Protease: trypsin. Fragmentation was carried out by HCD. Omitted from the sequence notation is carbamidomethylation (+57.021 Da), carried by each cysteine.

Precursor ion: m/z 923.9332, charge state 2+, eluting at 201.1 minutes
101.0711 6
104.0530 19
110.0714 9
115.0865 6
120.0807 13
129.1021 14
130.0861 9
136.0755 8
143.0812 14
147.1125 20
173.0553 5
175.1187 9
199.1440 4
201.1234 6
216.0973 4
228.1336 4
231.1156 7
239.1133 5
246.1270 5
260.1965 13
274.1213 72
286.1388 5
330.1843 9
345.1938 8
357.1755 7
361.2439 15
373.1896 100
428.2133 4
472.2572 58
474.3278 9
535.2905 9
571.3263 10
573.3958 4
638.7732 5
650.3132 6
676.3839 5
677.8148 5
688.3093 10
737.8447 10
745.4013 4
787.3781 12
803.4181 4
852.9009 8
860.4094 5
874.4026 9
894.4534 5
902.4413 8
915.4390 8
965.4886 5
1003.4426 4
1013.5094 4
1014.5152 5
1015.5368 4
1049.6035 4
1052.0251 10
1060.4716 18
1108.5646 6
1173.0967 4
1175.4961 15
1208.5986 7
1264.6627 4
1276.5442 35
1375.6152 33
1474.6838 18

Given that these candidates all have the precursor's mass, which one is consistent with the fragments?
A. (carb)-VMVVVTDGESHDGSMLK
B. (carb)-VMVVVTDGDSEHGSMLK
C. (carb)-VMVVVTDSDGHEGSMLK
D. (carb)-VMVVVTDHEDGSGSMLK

(carb)-VMVVVTDGESHDGSMLK, option A.

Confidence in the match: confident, 99%
Matched peaks:
ion	m/z
Imm-M	104.0530
Imm-H	110.0714
a1	115.0865
y1-H2O	129.1021
y1-NH3	130.0861
b1	143.0812
y1	147.1125
internal-DG	173.0553
internal-VV	199.1440
internal-VT	201.1234
internal-MV	231.1156
a2	246.1270
y2	260.1965
b2	274.1213
internal-MVV	330.1843
a3	345.1938
b3	373.1896
b4	472.2572
y5	535.2905
b5	571.3263
y12 2+	638.7732
y6	650.3132
y13 2+	688.3093
y14 2+	737.8447
y7	787.3781
y16 2+	852.9009
y8	874.4026
y9	1003.4426
y10	1060.4716
y11	1175.4961
y12	1276.5442
y13	1375.6152
y14	1474.6838